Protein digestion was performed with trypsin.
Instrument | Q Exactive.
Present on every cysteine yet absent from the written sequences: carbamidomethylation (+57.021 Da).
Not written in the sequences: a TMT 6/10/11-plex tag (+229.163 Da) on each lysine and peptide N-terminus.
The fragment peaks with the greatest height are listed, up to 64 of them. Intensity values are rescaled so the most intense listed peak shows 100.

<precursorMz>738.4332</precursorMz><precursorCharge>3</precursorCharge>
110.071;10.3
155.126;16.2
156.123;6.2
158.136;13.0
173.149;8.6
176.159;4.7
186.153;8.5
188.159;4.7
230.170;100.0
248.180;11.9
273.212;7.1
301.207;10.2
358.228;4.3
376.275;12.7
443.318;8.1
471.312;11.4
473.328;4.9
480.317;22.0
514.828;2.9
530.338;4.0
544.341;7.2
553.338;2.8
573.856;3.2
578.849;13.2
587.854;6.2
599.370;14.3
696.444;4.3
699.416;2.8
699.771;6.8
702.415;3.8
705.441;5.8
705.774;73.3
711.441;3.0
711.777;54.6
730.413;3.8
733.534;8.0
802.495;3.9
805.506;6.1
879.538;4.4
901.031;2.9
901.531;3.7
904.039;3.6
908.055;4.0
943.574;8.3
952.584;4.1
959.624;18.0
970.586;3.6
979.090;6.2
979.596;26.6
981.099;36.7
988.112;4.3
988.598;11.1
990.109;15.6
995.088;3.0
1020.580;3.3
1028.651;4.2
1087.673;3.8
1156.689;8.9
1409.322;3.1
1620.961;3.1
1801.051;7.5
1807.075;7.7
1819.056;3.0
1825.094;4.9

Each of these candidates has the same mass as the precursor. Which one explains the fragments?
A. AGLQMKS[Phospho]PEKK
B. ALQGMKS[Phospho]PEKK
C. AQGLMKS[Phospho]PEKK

Option A. How many b and y ions does each candidate match? 11 for A, 9 for B and 9 for C.

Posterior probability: 99%
Peaks accounted for: 376.275: y1; 733.534: y2; 959.624: y4; 480.317: y4^2; 301.207: b1; 358.228: b2; 471.312: b3; 599.370: b4; 730.413: b5; 1087.673: b6; 544.341: b6^2; 1028.651: y5-H3PO4; 514.828: y5-H3PO4^2; 908.055: y10-H3PO4^2; 1156.689: b7-H3PO4; 578.849: b7-H3PO4^2; 273.212: a1; 443.318: a3; 702.415: a5; 705.774: p-H3PO4^3; 230.170: tag ion